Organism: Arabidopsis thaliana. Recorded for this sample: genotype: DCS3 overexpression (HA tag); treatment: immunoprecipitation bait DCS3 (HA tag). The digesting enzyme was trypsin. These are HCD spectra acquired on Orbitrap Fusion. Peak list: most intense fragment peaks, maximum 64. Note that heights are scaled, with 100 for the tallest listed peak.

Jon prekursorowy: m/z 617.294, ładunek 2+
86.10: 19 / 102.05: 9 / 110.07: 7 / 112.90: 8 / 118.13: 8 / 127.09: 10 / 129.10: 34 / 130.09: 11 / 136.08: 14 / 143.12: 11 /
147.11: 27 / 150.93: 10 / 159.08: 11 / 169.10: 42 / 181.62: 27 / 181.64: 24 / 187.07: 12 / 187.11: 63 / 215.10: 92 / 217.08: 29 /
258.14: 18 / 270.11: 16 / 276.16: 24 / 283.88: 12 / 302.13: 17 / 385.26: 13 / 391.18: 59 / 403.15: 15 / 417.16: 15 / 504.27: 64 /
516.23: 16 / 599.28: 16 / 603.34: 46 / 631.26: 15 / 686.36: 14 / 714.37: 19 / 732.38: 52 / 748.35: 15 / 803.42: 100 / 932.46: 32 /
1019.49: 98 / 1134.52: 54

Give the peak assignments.
y1 +K = 147.11 | y2 +E = 276.16 | y3 +D = 391.18 | y4 +L = 504.27 | y5 +V = 603.34 | y6 +E = 732.38 | y7 +A = 803.42 | y8 +E = 932.46 | y9 +S = 1019.49 | y10 +D = 1134.52 | b2 +VD = 215.10 | b3 +S = 302.13 | b6 +EAE = 631.26 | y1-H2O = 129.10 | y1-NH3 = 130.09 | y2-H2O = 258.14 | y6-H2O = 714.37 | a2 = 187.11 | int SE = 217.08 | int DSEA = 403.15 | imm L/I = 86.10 | imm E = 102.05

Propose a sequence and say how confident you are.
VDSEAEVLDEK
P(correct): 99%
Close rivals: nothing close